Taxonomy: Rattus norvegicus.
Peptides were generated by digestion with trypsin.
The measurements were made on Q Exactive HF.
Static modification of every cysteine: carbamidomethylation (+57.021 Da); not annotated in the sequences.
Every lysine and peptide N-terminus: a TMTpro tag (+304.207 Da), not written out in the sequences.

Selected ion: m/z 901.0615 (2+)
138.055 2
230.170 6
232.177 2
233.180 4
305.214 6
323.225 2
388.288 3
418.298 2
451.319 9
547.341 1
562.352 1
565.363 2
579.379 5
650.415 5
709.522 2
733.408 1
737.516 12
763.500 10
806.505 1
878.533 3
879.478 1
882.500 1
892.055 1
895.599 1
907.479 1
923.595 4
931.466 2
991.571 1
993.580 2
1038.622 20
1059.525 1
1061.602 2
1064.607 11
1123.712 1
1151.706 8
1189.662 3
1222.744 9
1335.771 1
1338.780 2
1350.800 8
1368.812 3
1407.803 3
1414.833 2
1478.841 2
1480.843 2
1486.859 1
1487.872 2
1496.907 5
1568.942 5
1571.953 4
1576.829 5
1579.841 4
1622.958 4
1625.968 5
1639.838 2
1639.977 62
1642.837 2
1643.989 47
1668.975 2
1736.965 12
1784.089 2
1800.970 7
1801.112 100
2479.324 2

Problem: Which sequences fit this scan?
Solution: KWDLAQK
Match confidence: 0.99

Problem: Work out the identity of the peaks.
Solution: 305.21 cleaved tag, 451.32 y1, 562.35 y2-NH3, 579.38 y2, 650.42 y3, 709.52 a1, 737.52 b1, 763.50 y4, 878.53 y5, 892.06 prec-H2O^2, 895.60 a2, 923.60 b2, 1038.62 b3, 1064.61 y6, 1123.71 a4, 1151.71 b4, 1222.74 b5, 1350.80 b6, 1801.11 prec

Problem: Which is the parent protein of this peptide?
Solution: Kinesin-like protein KIF21A (Kif21a, D3ZCG2), residues 1565 to 1571.

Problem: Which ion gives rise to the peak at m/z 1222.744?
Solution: It is b5 at m/z 1222.744: the first 5 residues (KWDLA), charge 1+.